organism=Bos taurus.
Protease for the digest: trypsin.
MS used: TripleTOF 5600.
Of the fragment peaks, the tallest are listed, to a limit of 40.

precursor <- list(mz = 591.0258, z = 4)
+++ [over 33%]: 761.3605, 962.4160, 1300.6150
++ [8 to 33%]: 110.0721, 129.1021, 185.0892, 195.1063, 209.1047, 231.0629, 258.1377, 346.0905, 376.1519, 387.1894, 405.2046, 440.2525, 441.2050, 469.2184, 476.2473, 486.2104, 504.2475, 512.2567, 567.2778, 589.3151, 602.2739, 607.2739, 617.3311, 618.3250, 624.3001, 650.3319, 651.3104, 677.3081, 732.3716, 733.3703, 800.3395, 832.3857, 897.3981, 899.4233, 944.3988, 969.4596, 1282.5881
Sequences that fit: {"KM[Oxidation]EVIDDDVPSFHAHGYQEK": "very strong"}
Mods: oxidation on M2
Formula: C103H153N27O35S
Monoisotopic mass: 2360.0743 Da
Explained intensity: 76%
Backbone bonds with an ion: 11 of 19
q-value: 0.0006
From protein: Beta-crystallin B2 (CRYBB2, P02522)
Location: 121-140
Organism: Bos taurus
Measured neutral mass: 2360.074 Da
Annotation:
mz,ion
962.4160,b8
1300.6150,y11
761.3605,y6
969.4596,y8
832.3857,y7
231.0629,internal DD
504.2475,b4
440.2525,b4-CH4SO
346.0905,internal DDD
617.3311,b5
624.3001,y5
129.1021,y1-H2O
387.1894,y3-NH3
486.2104,internal HGYQ
376.1519,internal M[Oxidation]EV
944.3988,b8-H2O
1282.5881,y11-H2O
469.2184,internal PSFH
602.2739,y10^2
110.0721,Imm-H
209.1047,internal HA
732.3716,b6
567.2778,y4
607.2739,y5-NH3